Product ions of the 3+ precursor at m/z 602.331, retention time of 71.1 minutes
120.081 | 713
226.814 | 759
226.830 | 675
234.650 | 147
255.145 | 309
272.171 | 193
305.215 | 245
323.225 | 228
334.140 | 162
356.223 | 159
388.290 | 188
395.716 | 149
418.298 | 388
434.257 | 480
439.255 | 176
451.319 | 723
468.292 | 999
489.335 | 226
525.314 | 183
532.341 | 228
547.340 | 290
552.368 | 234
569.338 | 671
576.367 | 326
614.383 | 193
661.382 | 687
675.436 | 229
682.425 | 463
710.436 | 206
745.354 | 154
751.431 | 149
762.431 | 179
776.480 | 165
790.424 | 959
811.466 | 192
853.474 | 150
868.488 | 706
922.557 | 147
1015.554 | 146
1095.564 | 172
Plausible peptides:
1) [+304.2071]-EINQ[+0.9840]FGEITPVPR, probability 0.98
Modifications: a TMTpro tag on the N-terminus and deamidation on Q4 | Calculated monoisotopic mass: 1803.9692 Da | Intensity explained: 55% | Backbone bonds with an ion: 10 of 12 | Measured neutral mass: 1803.971 Da | Residues the ladder does not order: P10-V11, P12-R13
Matched peaks: 120.081 -> F immonium, 234.650 -> y4++, 255.145 -> y2-NH3, 272.171 -> y2, 305.215 -> tag ion, 334.140 -> int(Q[+0.9840]FG), 434.257 -> b1, 468.292 -> y4, 547.340 -> b2, 569.338 -> y5, 661.382 -> b3, 682.425 -> y6, 762.431 -> a4, 790.424 -> b4, 811.466 -> y7, 868.488 -> y8, 1015.554 -> y9

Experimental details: Enzyme used for proteolysis: trypsin. Data were collected on Orbitrap Fusion Lumos.